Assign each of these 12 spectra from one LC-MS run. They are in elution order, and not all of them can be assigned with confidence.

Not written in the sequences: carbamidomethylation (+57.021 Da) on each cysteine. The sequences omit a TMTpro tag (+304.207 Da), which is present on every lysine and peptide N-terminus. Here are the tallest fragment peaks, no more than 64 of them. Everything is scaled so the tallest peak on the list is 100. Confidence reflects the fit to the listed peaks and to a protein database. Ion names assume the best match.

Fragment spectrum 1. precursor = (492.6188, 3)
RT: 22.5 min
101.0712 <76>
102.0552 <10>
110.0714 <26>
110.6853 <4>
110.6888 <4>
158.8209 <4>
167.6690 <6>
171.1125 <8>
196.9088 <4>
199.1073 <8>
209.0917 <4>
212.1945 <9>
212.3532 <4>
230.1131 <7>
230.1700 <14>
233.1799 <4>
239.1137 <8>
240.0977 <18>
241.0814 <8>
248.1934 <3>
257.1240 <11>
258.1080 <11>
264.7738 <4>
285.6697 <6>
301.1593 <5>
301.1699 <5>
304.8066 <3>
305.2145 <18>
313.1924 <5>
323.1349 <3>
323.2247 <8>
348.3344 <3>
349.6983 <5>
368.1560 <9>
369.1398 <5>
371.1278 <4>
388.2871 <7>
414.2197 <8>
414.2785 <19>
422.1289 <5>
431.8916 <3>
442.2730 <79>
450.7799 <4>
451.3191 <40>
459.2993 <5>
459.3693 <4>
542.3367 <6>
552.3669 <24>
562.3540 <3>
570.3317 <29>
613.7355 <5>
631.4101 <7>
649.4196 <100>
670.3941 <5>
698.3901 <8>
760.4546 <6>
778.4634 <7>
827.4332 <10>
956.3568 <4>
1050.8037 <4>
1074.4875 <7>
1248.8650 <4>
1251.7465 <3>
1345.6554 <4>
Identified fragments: [(451.3191, "y1"), (552.3669, "y2"), (649.4196, "y3"), (778.4634, "y4"), (442.2730, "b1"), (570.3317, "b2"), (285.6697, "b2^2"), (698.3901, "b3"), (349.6983, "b3^2"), (827.4332, "b4"), (414.2197, "b4^2"), (631.4101, "y3-H2O"), (760.4546, "y4-H2O"), (414.2785, "a1"), (542.3367, "a2"), (670.3941, "a3"), (171.1125, "internal-PT-CO"), (199.1073, "internal-PT"), (230.1131, "internal-QE-CO"), (240.0977, "internal-QE-H2O"), (257.1240, "internal-QQ"), (258.1080, "internal-QE"), (101.0712, "immonium Q"), (102.0552, "immonium E"), (110.0714, "immonium H"), (305.2145, "intact tag")]
Suggested sequence: HQQEPTK - 0.99
Mass error: -2.9 ppm
Cleavages seen: 6 of 6
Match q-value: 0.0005
Protein match: VPS35 endosomal protein-sorting factor-like (VPS35L, Q7Z3J2)
Neutral mass: 1474.835 Da

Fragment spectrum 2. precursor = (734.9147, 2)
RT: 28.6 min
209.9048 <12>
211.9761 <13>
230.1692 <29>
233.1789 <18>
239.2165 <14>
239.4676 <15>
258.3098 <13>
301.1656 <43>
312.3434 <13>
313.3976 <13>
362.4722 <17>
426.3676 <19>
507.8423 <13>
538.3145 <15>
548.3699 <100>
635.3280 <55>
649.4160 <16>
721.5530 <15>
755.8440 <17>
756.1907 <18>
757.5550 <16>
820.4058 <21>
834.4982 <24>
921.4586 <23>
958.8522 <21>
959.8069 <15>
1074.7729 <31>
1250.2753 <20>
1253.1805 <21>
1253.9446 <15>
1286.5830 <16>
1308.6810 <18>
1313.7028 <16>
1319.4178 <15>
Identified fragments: [(548.3699, "y2"), (649.4160, "y3"), (834.4982, "y5"), (635.3280, "b4"), (820.4058, "b6"), (921.4586, "b7")]
Suggested sequence: SGADGQTPK - 0.90
Mass error: -2.0 ppm
Cleavages seen: 3 of 8
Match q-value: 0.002
Protein match: Trans-Golgi network integral membrane protein 2 (TGOLN2, O43493)
Neutral mass: 1467.815 Da

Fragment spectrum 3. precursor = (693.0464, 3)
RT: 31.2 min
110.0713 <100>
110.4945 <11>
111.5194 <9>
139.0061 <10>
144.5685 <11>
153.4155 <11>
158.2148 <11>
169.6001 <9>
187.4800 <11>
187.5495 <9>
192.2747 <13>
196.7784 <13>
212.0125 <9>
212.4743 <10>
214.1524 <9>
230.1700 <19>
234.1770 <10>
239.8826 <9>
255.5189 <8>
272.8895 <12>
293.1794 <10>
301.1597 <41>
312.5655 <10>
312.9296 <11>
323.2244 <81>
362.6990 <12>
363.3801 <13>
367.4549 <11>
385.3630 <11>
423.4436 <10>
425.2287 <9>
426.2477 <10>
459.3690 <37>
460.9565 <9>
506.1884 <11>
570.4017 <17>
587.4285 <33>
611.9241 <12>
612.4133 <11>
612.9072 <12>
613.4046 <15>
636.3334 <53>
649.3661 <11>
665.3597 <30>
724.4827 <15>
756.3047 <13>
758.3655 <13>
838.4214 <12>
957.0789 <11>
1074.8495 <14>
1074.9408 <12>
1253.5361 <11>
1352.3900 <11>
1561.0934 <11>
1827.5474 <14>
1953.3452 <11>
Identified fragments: none
Suggested sequence: unidentified
Neutral mass: 2076.117 Da

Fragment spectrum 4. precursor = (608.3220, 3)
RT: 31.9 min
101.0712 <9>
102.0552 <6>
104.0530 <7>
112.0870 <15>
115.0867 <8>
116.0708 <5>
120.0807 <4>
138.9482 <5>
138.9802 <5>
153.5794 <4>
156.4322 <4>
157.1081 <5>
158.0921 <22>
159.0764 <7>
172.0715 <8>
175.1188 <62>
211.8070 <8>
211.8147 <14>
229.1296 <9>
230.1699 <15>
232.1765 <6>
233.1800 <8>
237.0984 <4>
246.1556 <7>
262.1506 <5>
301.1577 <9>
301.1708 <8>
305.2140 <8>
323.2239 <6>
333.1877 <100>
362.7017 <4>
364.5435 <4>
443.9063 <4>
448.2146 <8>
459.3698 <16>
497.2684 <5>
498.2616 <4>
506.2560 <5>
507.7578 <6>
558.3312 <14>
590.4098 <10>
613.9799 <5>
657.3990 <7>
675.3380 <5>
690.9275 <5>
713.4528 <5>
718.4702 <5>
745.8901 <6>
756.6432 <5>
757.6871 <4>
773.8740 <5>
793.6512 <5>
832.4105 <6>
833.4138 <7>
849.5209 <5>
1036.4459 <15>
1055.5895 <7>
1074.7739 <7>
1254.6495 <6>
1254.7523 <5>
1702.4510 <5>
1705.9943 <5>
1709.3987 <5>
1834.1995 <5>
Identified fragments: [(175.1188, "y1"), (246.1556, "y2"), (333.1877, "y3"), (448.2146, "y4"), (675.3380, "y6"), (1036.4459, "y10"), (745.8901, "b11^2"), (157.1081, "y1-H2O"), (158.0921, "y1-NH3"), (229.1296, "y2-NH3"), (558.3312, "b2-NH3"), (657.3990, "b3-NH3"), (159.0764, "internal-SA"), (112.0870, "immonium R-NH3"), (305.2140, "intact tag")]
Suggested sequence: NRVIGSGCNLDSAR - 0.90
Mass error: +0.1 ppm
Cleavages seen: 6 of 13
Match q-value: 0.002
Neutral mass: 1821.944 Da

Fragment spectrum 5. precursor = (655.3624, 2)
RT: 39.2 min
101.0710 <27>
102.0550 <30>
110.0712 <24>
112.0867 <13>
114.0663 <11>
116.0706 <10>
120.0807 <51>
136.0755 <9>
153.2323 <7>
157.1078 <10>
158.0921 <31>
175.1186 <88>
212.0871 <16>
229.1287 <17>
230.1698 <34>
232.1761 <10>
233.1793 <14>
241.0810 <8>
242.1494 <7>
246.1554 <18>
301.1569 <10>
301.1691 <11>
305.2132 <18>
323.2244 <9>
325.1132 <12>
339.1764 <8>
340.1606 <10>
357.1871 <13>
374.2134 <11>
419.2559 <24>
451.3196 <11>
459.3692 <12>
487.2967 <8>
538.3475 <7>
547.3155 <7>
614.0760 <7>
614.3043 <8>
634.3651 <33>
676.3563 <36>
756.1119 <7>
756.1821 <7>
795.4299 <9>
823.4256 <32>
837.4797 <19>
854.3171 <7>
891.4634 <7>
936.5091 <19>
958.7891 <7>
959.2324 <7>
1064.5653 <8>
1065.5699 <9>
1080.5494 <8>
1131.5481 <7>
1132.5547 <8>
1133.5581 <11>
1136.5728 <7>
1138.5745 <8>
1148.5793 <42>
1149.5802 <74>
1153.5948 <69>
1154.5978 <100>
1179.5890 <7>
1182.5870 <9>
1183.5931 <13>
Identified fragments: [(175.1186, "y1"), (246.1554, "y2"), (374.2134, "y3"), (487.2967, "y4"), (634.3651, "y5"), (891.4634, "y7"), (419.2559, "b1"), (547.3155, "b2"), (676.3563, "b3"), (823.4256, "b4"), (936.5091, "b5"), (1064.5653, "b6"), (157.1078, "y1-H2O"), (158.0921, "y1-NH3"), (229.1287, "y2-NH3"), (357.1871, "y3-NH3"), (795.4299, "a4"), (101.0710, "immonium Q"), (102.0550, "immonium E"), (112.0867, "immonium R-NH3"), (120.0807, "immonium F"), (305.2132, "intact tag"), (1065.5699, "b6+i")]
Suggested sequence: NQEFLQAR - 0.99
Mass error: -0.6 ppm
Cleavages seen: 7 of 7
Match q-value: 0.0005
Protein match: Nestin (NES, P48681)
Neutral mass: 1308.710 Da

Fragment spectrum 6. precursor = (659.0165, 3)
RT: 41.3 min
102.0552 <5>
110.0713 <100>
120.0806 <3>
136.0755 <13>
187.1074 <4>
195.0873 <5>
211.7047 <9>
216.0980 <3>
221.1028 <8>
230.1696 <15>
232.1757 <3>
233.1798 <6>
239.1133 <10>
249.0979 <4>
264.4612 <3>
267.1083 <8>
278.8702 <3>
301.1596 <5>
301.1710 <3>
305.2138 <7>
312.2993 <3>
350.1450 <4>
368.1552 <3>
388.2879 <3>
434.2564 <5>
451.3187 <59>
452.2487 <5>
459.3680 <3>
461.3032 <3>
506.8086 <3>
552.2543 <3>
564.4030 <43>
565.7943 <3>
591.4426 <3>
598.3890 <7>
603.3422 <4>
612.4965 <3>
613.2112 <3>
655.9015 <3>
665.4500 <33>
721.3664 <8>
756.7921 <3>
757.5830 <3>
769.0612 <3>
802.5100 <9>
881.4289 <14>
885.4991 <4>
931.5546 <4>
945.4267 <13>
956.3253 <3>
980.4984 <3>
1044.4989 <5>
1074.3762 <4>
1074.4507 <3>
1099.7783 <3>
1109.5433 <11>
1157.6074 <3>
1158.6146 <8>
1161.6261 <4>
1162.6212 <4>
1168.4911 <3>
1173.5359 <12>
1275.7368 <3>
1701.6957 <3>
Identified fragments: [(451.3187, "y1"), (564.4030, "y2"), (665.4500, "y3"), (802.5100, "y4"), (931.5546, "y5"), (452.2487, "b1"), (945.4267, "b5"), (1044.4989, "b6"), (1173.5359, "b7"), (506.8086, "y6-H2O^2"), (603.3422, "b3-CH4SO"), (881.4289, "b5-CH4SO"), (980.4984, "b6-CH4SO"), (1109.5433, "b7-CH4SO"), (216.0980, "internal-TN"), (221.1028, "internal-HT-H2O"), (239.1133, "internal-HT"), (249.0979, "internal-EH-H2O"), (267.1083, "internal-EH"), (350.1450, "internal-EHT-H2O"), (368.1552, "internal-EHT"), (102.0552, "immonium E"), (110.0713, "immonium H"), (136.0755, "immonium Y"), (305.2138, "intact tag")]
Suggested sequence: M(ox)TNYDVEHTIK - 0.90
Mass error: -5.1 ppm
Cleavages seen: 7 of 10
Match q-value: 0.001
Protein match: Annexin A6 (ANXA6, P08133)
Neutral mass: 1974.028 Da

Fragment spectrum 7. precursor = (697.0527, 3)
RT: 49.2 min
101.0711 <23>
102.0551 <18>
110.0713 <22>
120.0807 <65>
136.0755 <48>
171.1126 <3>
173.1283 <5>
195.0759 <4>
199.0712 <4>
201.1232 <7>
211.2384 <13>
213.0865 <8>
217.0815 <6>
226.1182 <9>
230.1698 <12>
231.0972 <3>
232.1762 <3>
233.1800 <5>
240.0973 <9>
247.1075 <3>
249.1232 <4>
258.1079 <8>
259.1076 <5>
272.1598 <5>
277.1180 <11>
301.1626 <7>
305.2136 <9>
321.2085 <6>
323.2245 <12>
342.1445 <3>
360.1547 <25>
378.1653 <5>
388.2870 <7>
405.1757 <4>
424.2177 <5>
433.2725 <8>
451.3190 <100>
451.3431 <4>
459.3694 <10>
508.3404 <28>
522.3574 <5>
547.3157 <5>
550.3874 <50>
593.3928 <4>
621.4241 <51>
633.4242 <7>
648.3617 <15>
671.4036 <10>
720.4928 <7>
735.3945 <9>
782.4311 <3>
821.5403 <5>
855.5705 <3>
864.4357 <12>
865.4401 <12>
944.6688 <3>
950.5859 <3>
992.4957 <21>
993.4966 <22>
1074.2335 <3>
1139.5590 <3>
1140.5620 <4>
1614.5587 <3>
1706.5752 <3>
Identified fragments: [(451.3190, "y1"), (550.3874, "y2"), (621.4241, "y3"), (720.4928, "y4"), (821.5403, "y5"), (950.5859, "y6"), (433.2725, "b1"), (547.3157, "b2"), (648.3617, "b3"), (735.3945, "b4"), (864.4357, "b5"), (992.4957, "b6"), (1139.5590, "b7"), (171.1126, "internal-VA"), (173.1283, "internal-TV-CO"), (199.0712, "internal-SE-H2O"), (201.1232, "internal-TV"), (213.0865, "internal-ET-H2O"), (217.0815, "internal-SE"), (231.0972, "internal-ET"), (240.0973, "internal-EQ-H2O"), (249.1232, "internal-FE-CO"), (258.1079, "internal-EQ"), (259.1076, "internal-FE-H2O"), (272.1598, "internal-TVA"), (277.1180, "internal-FE"), (360.1547, "internal-FET-H2O"), (378.1653, "internal-FET"), (405.1757, "internal-EQF"), (101.0711, "immonium Q"), (102.0551, "immonium E"), (120.0807, "immonium F"), (305.2136, "intact tag"), (865.4401, "b5+i"), (993.4966, "b6+i"), (1140.5620, "b7+i")]
Suggested sequence: QNTSEQFETVAVK - 0.99
Mass error: +0.7 ppm
Cleavages seen: 12 of 12
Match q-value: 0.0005
Protein match: TGF-beta receptor type-2 (TGFBR2, P37173)
Neutral mass: 2088.136 Da

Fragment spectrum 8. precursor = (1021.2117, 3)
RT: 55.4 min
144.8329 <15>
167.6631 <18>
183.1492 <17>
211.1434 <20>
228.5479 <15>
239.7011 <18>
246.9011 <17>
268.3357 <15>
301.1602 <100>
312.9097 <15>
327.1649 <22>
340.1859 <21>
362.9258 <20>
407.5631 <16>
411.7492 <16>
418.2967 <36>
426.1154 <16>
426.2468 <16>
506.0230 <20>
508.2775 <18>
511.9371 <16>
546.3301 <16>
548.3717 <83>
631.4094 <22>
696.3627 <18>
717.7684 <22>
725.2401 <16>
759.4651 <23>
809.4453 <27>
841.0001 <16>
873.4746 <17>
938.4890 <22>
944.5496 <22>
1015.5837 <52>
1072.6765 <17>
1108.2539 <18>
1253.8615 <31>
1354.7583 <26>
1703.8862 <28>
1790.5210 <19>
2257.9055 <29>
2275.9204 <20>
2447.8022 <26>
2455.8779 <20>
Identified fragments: [(548.3717, "y2"), (809.4453, "y4"), (938.4890, "y5"), (418.2967, "b1"), (631.4094, "b4"), (759.4651, "b5"), (944.5496, "b7"), (1015.5837, "b8"), (1354.7583, "b11"), (327.1649, "internal-PTQ"), (340.1859, "internal-PLE")]
Suggested sequence: LAAAQGQAPLEPTQDGSAIETCPK - 0.90
Mass error: +2.8 ppm
Cleavages seen: 9 of 23
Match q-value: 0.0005
Protein match: Elongation factor-like GTPase 1 (EFL1, Q7Z2Z2)
Neutral mass: 3060.613 Da

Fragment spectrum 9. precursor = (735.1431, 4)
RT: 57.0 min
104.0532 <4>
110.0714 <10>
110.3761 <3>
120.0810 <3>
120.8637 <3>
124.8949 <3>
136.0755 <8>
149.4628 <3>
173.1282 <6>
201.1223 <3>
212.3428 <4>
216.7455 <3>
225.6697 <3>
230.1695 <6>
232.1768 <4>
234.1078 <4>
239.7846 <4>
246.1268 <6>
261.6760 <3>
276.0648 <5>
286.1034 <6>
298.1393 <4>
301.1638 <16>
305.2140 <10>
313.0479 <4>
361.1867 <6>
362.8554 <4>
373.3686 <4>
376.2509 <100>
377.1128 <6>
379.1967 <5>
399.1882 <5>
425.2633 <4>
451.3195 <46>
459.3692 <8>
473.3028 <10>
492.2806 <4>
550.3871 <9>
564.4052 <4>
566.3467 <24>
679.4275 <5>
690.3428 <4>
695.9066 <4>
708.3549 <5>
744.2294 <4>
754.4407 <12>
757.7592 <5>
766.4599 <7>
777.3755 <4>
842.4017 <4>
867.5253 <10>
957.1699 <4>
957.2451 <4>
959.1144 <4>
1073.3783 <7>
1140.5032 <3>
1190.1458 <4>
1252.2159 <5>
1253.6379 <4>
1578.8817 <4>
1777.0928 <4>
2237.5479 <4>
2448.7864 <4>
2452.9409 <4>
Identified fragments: [(451.3195, "y1"), (566.3467, "y2"), (679.4275, "y3"), (766.4599, "y4"), (376.2509, "b1"), (473.3028, "b2"), (754.4407, "b5"), (867.5253, "b6"), (173.1282, "internal-SL-CO"), (201.1223, "internal-SL"), (276.0648, "internal-DC"), (377.1128, "internal-TDC"), (379.1967, "internal-PPPS"), (492.2806, "internal-PPPSL"), (305.2140, "intact tag")]
Suggested sequence: APPPSLTDCIGTVDSRAESIDK - 0.90
Mass error: +0.8 ppm
Cleavages seen: 8 of 21
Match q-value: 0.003
Protein match: Charged multivesicular body protein 5 (CHMP5, Q9NZZ3)
Neutral mass: 2936.543 Da

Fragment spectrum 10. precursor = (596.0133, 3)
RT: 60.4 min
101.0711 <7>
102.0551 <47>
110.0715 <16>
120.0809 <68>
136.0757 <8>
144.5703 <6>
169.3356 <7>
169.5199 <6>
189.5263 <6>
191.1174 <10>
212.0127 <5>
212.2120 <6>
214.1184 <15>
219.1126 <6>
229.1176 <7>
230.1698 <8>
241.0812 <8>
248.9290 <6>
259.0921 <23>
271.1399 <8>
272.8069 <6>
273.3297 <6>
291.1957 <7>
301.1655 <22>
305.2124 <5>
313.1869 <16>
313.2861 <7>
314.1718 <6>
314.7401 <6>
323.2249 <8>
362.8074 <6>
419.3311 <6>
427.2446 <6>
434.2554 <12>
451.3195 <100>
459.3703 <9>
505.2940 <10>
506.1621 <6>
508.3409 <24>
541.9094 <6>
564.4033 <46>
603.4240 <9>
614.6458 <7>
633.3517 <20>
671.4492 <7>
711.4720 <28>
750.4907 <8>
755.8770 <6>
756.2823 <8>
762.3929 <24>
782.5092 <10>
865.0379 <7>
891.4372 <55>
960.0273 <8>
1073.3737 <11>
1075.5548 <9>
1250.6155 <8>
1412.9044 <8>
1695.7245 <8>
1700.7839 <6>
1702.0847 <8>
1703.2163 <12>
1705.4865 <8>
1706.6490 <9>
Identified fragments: [(451.3195, "y1"), (564.4033, "y2"), (711.4720, "y3"), (782.5092, "y4"), (434.2554, "b1"), (505.2940, "b2"), (633.3517, "b3"), (762.3929, "b4"), (891.4372, "b5"), (1075.5548, "b7"), (191.1174, "internal-AF-CO"), (219.1126, "internal-AF"), (241.0812, "internal-EE-H2O"), (259.0921, "internal-EE"), (314.1718, "internal-EIA"), (101.0711, "immonium Q"), (102.0551, "immonium E"), (120.0809, "immonium F"), (305.2124, "intact tag")]
Suggested sequence: EAQEEIAFLK - 0.99
Mass error: +0.6 ppm
Cleavages seen: 9 of 9
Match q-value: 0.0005
Protein match: Golgin subfamily B member 1 (GOLGB1, Q14789)
Neutral mass: 1785.018 Da

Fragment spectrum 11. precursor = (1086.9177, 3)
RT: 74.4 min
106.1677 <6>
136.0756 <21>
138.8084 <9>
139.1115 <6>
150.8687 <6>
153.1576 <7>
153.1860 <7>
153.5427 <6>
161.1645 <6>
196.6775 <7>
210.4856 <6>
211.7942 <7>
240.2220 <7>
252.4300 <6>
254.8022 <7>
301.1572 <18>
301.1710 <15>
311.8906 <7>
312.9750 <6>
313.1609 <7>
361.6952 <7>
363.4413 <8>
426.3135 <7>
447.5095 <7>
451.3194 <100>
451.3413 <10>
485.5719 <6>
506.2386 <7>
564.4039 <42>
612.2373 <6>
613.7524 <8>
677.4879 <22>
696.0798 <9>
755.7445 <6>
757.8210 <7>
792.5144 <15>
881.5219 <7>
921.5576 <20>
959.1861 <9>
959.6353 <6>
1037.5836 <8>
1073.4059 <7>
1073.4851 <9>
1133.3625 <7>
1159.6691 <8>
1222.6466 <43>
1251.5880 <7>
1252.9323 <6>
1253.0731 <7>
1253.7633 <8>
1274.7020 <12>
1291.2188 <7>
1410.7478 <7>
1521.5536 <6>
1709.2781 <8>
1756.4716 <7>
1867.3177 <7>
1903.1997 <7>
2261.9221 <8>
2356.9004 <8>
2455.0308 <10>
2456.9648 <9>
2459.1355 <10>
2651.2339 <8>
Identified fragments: [(451.3194, "y1"), (564.4039, "y2"), (677.4879, "y3"), (792.5144, "y4"), (921.5576, "y5"), (1222.6466, "y8"), (1159.6691, "b8"), (1274.7020, "b9"), (136.0756, "immonium Y")]
Suggested sequence: RAEISNAIDQYVTGTIGEDEDLIK - 0.90
Mass error: +1.1 ppm
Cleavages seen: 8 of 23
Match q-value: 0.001
Protein match: Bifunctional purine biosynthesis protein ATIC (ATIC, P31939)
Neutral mass: 3257.731 Da

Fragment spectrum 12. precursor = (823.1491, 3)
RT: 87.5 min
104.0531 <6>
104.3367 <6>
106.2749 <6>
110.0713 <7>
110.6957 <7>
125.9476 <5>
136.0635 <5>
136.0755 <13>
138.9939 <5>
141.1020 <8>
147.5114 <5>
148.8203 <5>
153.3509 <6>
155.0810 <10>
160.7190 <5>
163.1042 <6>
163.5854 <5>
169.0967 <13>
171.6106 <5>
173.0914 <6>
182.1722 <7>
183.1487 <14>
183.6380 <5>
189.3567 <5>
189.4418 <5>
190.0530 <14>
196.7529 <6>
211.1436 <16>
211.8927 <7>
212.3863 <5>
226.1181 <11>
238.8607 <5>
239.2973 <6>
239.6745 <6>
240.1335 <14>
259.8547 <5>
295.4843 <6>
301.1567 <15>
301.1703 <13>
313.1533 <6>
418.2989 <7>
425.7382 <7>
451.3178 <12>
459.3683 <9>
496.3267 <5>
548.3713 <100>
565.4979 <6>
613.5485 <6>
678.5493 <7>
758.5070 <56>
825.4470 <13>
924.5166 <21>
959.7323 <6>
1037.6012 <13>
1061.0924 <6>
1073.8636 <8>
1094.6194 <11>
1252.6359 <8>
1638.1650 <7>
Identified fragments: [(451.3178, "y1"), (548.3713, "y2"), (758.5070, "y4"), (418.2989, "b1"), (825.4470, "b4"), (924.5166, "b5"), (1037.6012, "b6"), (1094.6194, "b7"), (141.1020, "internal-PA-CO"), (155.0810, "internal-GP"), (169.0967, "internal-PA"), (183.1487, "internal-PL-CO"), (211.1436, "internal-PL"), (226.1181, "internal-GPA"), (240.1335, "internal-PAA"), (104.0531, "immonium M"), (136.0755, "immonium Y")]
Suggested sequence: LFEMVLGPAAYNVPLPK - 0.99
Mass error: +2.0 ppm
Cleavages seen: 8 of 16
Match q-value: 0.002
Protein match: MICOS complex subunit MIC60 (IMMT, Q16891)
Neutral mass: 2466.425 Da

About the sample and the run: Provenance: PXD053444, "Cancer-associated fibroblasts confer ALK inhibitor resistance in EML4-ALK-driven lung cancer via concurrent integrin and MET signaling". The sample was sourced from Homo sapiens. Digestion enzyme: trypsin. Instrument: Q Exactive (fragmentation by HCD).